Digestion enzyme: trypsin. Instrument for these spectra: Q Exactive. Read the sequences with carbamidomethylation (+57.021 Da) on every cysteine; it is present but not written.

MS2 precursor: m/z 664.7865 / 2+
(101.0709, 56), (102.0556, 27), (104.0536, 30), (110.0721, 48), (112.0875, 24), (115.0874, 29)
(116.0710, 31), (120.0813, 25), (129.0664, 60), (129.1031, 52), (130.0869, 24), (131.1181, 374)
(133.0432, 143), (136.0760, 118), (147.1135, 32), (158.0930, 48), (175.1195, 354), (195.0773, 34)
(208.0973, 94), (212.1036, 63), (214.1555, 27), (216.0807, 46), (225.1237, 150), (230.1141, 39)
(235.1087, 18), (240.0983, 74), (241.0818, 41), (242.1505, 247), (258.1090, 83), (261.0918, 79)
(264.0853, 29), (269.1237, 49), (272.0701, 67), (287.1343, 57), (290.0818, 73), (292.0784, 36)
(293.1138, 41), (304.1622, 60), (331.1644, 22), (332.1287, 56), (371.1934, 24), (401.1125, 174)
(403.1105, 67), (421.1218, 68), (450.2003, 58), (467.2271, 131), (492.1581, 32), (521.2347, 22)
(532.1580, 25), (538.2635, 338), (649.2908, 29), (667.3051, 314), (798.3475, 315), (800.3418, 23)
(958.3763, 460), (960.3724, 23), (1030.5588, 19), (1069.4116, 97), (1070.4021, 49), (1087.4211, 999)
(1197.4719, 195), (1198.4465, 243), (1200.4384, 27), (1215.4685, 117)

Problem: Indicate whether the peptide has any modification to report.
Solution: None.

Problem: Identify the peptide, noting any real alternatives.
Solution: IQECMEAYER
Certainty: 99%

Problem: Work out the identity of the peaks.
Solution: 101.0709 (imm(Q)) | 102.0556 (imm(E)) | 104.0536 (imm(M)) | 112.0875 (imm(R-17)) | 133.0432 (imm(C(cam))) | 136.0760 (imm(Y)) | 158.0930 (y1-17) | 175.1195 (y1) | 214.1555 (a2) | 225.1237 (b2-17) | 230.1141 (internal QE-28) | 235.1087 (internal AY) | 240.0983 (internal QE-18) | 242.1505 (b2) | 258.1090 (internal QE) | 261.0918 (internal ME) | 264.0853 (internal CM-28) | 272.0701 (internal EC-18) | 287.1343 (y2-17) | 290.0818 (internal EC) | 292.0784 (internal CM) | 293.1138 (internal YE) | 304.1622 (y2) | 332.1287 (internal MEA) | 371.1934 (b3) | 403.1105 (internal ECM-18) | 421.1218 (internal ECM) | 450.2003 (y3-17) | 467.2271 (y3) | 492.1581 (internal CMEA) | 521.2347 (y4-17) | 538.2635 (y4) | 649.2908 (y5-18) | 667.3051 (y5) | 798.3475 (y6) | 958.3763 (y7) | 1069.4116 (y8-18) | 1070.4021 (y8-17) | 1087.4211 (y8) | 1197.4719 (y9-18) | 1198.4465 (y9-17) | 1215.4685 (y9)

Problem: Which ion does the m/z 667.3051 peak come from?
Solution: That peak, m/z 667.3051, is y5: the last 5 residues (EAYER), charge 1+.

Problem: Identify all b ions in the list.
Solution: b2 and b3.

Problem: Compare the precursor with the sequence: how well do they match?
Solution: The calculated m/z equals 664.7841; accordingly, the error equals +3.6 ppm.

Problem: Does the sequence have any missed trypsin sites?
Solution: The peptide contains none.